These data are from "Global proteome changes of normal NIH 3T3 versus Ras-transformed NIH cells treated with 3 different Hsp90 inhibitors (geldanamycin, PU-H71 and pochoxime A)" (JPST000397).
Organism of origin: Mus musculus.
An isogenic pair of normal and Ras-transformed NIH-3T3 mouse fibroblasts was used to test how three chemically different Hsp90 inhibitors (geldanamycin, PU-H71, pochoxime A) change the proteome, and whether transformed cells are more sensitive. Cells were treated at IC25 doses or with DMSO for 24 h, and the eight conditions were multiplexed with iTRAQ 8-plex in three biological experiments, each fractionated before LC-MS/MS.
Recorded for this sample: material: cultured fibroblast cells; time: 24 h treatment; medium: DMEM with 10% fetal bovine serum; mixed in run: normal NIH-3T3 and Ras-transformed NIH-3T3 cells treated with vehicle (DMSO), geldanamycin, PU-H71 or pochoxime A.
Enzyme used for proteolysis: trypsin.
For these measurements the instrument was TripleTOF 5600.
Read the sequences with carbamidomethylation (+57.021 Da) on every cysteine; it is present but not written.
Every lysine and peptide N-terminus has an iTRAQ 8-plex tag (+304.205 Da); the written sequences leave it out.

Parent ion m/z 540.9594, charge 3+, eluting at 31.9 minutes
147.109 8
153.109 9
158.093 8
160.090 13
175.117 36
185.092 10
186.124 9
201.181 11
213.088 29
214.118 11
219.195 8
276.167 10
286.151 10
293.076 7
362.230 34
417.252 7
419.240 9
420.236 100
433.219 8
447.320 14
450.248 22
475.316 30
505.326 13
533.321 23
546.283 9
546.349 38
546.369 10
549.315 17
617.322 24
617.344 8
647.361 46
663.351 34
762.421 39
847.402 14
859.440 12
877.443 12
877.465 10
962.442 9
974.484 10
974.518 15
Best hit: GLALDTEAELER
Conf.: almost certain
Molecular formula: C62[13C]7H117N18[15N]O25 | Theoretical neutral mass: 1619.8673 Da | Precursor error: -6.7 ppm | Explained intensity: 31% | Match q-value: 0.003 | Residues whose order the peaks leave open: T6-E7, E9-E11
Explained peaks: 546.349 b3, 175.117 y1, 362.230 b1, 475.316 b2, 617.322 y5, 447.320 a2, 847.402 y7, 286.151 y2-H2O, 962.442 y8, 546.283 y4, 158.093 y1-NH3
Looks chimeric with: DLNPDVNVFQR (3+, m/z 540.96): 533.321 b2, 647.361 b3, 663.351 y5, 762.421 y6, 859.440 b5, 877.443 y7